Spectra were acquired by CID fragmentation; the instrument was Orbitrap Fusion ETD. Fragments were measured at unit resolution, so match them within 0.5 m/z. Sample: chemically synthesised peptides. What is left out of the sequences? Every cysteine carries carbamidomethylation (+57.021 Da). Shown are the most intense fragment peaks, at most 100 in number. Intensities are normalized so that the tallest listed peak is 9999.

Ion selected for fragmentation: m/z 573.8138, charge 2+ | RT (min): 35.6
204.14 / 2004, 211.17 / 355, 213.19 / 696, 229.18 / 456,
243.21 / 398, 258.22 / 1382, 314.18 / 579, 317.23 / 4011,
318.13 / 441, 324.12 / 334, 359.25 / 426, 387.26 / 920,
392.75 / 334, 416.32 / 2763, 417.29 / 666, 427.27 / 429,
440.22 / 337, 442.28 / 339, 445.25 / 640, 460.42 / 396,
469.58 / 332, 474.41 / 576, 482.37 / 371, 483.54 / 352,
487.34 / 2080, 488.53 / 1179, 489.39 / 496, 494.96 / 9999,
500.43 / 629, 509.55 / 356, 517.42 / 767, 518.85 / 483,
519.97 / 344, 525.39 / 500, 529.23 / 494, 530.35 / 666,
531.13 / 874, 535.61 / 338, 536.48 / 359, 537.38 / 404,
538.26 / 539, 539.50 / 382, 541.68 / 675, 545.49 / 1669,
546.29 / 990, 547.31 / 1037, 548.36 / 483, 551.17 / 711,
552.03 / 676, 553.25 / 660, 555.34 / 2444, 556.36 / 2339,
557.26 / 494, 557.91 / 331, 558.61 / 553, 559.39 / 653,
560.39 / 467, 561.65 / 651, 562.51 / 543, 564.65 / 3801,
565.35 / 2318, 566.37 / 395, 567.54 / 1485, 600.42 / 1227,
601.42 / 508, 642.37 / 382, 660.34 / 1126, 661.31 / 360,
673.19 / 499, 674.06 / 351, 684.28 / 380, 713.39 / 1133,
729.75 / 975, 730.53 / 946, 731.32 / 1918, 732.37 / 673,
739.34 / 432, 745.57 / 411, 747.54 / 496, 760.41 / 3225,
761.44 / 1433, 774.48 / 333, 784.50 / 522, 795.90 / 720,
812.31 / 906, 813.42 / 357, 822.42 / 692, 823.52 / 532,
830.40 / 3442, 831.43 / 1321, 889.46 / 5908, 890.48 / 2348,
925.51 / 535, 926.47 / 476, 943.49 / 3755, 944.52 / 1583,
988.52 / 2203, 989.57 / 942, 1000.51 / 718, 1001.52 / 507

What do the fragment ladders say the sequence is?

Precursor (2+) at m/z 573.8138: neutral mass 1145.613 Da.

y series, read from the C-terminus, beginning at water plus a proton (19.018):
y2 204.14: +185.12 = a gap, perhaps A + N, or G + K/Q
y3 317.23: +113.09 = L/I
y4 416.32: +99.09 = V
y5 487.34: +71.02 = A
y6 600.42: +113.08 = L/I
y7 760.41: +159.99 = C(+57.02)
y8 889.46: +129.05 = E
y9 988.52: +99.06 = V
The last y ion falls 158.10 short of MH+, which corresponds to a gap, perhaps A + S, or G + T

b series, N-terminal residue first, counted from a proton (1.007):
b? 258.22: +257.21 = a gap, perhaps A + W, or C(+57.02) + P, or E + K/Q, or R + T
b? 387.26: +129.04 = E
b? 547.31: +160.05 = C(+57.02)
b? 660.34: +113.03 = L/I
b? 731.32: +70.98 = A
b? 830.40: +99.08 = V
b? 943.49: +113.09 = L/I
b? 1000.51: +57.02 = G
Subtract the last b ion from the whole peptide (MH+, less water): 128.10 = K/Q

That gives [158.10 Da]VECLAVLG(K/Q); these steps do not settle the rest. L = Leu or Ile.

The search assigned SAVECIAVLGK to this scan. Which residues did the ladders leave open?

158.10: SA, 158.069 by calculation
Its calculated mass is 1145.611 Da, and the precursor gives 1145.613.

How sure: very strong
Peak labels:
y9^2 494.96
y8 889.46
y3 317.23
precursor-H2O^2 564.65
b9 943.49
b8 830.40
y7 760.41
y4 416.32
y8+i 890.48
y9 988.52
y5 487.34
y2 204.14
b7 731.32
b9+i 944.52
y7+i 761.44
b3 258.22
b8+i 831.43
y6 600.42
b7-H2O 713.39
b6 660.34
b5 547.31
y9+i 989.57
b4 387.26
b8-H2O 812.31
b10 1000.51
b7+i 732.37
y4+i 417.29
b9-H2O 925.51
y6+i 601.42
b10+i 1001.52
b5-H2O 529.23
b5+i 548.36
a4 359.25
b6-H2O 642.37
b6+i 661.31
b8-H2O+i 813.42